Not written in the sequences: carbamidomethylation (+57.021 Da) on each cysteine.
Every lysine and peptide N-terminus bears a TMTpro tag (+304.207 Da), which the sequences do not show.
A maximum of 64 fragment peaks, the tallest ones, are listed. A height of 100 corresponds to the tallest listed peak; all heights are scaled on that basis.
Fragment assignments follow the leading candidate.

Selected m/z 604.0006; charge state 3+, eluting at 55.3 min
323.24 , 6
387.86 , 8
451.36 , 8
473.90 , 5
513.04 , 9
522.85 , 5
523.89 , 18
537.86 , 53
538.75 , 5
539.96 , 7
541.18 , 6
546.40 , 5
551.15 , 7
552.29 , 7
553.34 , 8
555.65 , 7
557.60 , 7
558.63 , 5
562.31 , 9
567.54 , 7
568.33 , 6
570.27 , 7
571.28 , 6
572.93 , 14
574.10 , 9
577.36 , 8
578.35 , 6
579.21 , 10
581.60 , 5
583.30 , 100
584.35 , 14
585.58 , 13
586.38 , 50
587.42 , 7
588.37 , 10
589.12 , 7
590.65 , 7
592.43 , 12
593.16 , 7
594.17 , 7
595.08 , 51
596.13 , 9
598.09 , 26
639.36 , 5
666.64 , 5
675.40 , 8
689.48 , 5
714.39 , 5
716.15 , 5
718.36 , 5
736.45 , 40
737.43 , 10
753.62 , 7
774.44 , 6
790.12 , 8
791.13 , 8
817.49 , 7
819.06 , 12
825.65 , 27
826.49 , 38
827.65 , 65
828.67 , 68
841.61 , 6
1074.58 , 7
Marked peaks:
y1: 451.36
y3: 639.36
y4: 736.45
y8 2+: 583.30
y10 2+: 675.40
b4: 774.44
b7: 1074.58
b7 2+: 537.86
b8 2+: 586.38
b8-H2O 2+: 577.36
p-H2O 3+: 598.09
y4 M+1: 737.43
Hits:
  RPSEGNEPSTK (confidence 0.99)
Calculated monoisotopic mass: 1808.9878 Da
Bond coverage: 6 of 10
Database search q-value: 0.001
Organism: Homo sapiens
Observed mass: 1808.980 Da
Order taken from the database: P2-S3, G5-E7, S9-T10

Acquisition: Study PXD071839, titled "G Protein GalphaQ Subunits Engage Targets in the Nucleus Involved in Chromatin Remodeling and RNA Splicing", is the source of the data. Sample: Homo sapiens. The sample: strain: HEK293A; material: cells; extract: streptavidin pulldown of biotinylated proteins; multiplexed conditions: Galphaq(Q209L)-TurboID, Galphaq(wild type)-TurboID, TurboID-CaaX control. Enzyme used for proteolysis: trypsin. Acquired on Orbitrap Fusion with CID. Fragment m/z values are accurate only to about 0.5.